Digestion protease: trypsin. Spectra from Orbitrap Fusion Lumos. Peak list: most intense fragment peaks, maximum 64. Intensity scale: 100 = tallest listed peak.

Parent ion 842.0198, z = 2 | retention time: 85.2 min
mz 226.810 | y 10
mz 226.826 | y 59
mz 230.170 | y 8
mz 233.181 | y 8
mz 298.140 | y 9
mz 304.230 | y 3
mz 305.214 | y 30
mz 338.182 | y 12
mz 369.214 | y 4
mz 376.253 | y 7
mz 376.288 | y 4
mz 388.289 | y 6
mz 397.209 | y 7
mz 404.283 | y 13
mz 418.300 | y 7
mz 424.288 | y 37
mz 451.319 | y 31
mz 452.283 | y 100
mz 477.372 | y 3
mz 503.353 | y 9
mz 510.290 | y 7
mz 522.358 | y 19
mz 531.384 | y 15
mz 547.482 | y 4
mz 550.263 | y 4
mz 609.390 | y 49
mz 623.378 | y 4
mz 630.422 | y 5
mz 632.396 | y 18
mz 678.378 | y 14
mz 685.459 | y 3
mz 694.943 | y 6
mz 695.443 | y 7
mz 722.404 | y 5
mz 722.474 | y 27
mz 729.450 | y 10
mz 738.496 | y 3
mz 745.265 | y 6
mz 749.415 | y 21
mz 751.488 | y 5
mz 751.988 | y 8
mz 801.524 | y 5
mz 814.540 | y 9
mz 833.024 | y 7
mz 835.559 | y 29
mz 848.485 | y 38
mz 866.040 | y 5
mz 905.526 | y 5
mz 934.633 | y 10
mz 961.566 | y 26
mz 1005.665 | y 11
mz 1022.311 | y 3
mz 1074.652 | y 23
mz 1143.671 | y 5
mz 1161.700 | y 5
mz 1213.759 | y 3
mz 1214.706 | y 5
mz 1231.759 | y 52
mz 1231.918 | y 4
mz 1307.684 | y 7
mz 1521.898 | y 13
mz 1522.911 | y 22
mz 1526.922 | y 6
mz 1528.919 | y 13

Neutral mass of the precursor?
1682.025 Da, i.e. (m/z − 1.00728) × 2.

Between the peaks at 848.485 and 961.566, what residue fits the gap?
Spacing 113.081 -> leucine or isoleucine (L/I), residue mass 113.084.

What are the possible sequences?
[TMTpro]-FPEAVLLSAK[TMTpro]
Confidence in the match: 0.99

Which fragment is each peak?
PEA internal	298.140
whole tag	305.214
PEAV internal	397.209
a1	424.288
y1	451.319
b1	452.283
PEAVL internal	510.290
y2	522.358
y3	609.390
PEAVLL internal	623.378
b3	678.378
y4	722.474
b4	749.415
y5	835.559
b5	848.485
y6	934.633
b6	961.566
y7	1005.665
b7	1074.652
b8-H2O	1143.671
y9-H2O	1213.759
b9-H2O	1214.706
y9	1231.759

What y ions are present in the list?
y1, y2, y3, y4, y5, y6, y7 and y9.